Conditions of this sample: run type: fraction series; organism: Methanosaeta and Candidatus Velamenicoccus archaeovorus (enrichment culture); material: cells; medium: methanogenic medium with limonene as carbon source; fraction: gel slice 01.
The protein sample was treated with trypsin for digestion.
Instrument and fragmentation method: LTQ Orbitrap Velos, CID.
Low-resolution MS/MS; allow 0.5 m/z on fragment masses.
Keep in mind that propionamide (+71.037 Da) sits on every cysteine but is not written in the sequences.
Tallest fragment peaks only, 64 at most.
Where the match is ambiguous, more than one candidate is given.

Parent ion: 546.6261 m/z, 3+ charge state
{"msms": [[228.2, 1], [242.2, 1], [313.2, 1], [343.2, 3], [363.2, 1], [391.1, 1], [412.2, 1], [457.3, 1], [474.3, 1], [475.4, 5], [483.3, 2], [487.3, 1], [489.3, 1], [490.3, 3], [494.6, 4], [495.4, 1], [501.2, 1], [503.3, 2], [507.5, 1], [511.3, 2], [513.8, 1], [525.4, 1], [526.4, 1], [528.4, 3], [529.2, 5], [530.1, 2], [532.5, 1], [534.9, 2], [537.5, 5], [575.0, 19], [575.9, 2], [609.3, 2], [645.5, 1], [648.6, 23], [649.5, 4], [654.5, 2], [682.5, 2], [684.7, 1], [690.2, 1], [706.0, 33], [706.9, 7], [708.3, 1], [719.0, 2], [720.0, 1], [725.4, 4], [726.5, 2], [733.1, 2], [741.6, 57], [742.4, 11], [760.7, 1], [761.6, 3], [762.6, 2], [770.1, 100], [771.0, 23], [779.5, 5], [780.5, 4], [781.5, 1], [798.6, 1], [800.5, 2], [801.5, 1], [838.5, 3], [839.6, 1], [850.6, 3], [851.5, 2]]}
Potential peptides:
1. VGADFPNVLAEIHQK	0.99
PTMs: none
Error: -0.5 ppm
Matched intensity: 65%
Bond coverage: 8 of 14
Neutral mass: 1636.856 Da
Order not fixed by the main ion series: P6-V8, A10-H13, Q14-K15
Peaks accounted for:
y6 725.4
y7 838.5
y10^2+ 575.0
y11^2+ 648.6
y12^2+ 706.0
y13^2+ 741.6
y14^2+ 770.1
b4 343.2
b5 490.3
b8 800.5
b13^2+ 682.5
y6 isotope 726.5
b8 isotope 801.5
y7 isotope 839.6